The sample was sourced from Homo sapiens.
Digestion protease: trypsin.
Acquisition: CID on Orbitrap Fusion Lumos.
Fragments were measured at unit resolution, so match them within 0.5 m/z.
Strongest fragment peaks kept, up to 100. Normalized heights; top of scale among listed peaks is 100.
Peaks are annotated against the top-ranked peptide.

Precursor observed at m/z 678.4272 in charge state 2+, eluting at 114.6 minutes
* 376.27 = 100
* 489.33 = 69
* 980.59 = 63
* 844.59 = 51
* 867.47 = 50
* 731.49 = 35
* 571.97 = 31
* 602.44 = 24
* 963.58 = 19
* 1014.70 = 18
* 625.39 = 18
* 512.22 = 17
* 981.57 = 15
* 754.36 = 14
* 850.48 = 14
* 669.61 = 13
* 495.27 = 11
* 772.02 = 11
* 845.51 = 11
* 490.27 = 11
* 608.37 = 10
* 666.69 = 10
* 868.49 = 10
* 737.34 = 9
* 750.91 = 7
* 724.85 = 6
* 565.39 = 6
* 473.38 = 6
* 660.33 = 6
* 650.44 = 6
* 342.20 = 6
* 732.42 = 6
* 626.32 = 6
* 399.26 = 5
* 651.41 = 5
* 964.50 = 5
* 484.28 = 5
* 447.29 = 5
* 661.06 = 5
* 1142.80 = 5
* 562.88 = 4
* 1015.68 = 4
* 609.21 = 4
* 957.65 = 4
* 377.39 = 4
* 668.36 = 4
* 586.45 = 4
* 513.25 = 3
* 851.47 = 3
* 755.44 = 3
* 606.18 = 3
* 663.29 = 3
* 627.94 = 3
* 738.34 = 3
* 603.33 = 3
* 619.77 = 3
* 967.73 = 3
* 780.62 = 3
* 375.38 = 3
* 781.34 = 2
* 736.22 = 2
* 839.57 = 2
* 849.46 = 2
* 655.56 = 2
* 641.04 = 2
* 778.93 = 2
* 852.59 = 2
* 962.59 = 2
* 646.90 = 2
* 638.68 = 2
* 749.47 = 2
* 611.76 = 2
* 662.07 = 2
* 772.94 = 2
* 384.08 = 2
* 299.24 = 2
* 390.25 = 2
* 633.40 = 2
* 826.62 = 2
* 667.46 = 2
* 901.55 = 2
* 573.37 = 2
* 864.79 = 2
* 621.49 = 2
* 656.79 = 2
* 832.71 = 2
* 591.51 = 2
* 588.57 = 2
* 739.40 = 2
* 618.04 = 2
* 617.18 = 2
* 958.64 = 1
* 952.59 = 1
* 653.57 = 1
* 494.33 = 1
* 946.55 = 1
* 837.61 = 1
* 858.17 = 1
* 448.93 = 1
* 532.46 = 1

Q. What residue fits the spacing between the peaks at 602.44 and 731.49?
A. The spacing comes out at 129.05. That corresponds to glutamate (E), residue mass 129.04.

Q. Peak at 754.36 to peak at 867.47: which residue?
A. A residue mass of 113.08, that of leucine or isoleucine (L/I), matches the observed gap of 113.11.

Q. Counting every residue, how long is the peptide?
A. 10 amino acid residues.

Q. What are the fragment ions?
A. {"342.20": "b3", "376.27": "y1", "377.39": "y1 M+1", "399.26": "b4", "484.28": "a5", "489.33": "y2", "490.27": "y2 M+1", "495.27": "b5-NH3", "512.22": "b5", "513.25": "b5 M+1", "571.97": "y8(2+)", "602.44": "y3", "603.33": "y3 M+1", "608.37": "b6-NH3", "609.21": "b6-NH3 M+1", "625.39": "b6", "626.32": "b6 M+1", "669.61": "precursor-H2O(2+)", "731.49": "y4", "732.42": "y4 M+1", "737.34": "b7-NH3", "738.34": "b7-NH3 M+1", "754.36": "b7", "755.44": "b7 M+1", "844.59": "y5", "845.51": "y5 M+1", "849.46": "b8-H2O", "850.48": "b8-NH3", "851.47": "b8-NH3 M+1", "867.47": "b8", "868.49": "b8 M+1", "957.65": "y6", "958.64": "y6 M+1", "962.59": "b9-H2O", "963.58": "b9-NH3", "964.50": "b9-NH3 M+1", "980.59": "b9", "981.57": "b9 M+1", "1014.70": "y7", "1015.68": "y7 M+1", "1142.80": "y8"}

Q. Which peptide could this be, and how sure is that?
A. NVQGIIEILK(+229.16), 0.99

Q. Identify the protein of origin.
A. Leucine-rich PPR motif-containing protein, mitochondrial (LRPPRC, P42704), residues 454 to 463.

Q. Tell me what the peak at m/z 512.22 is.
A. Identity of m/z 512.22: b5 - the first 5 residues (NVQGI), charge 1+.

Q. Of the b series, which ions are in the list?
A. b3, b4, b5, b6, b7, b8 and b9.

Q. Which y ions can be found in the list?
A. y1, y2, y3, y4, y5, y6, y7 and y8.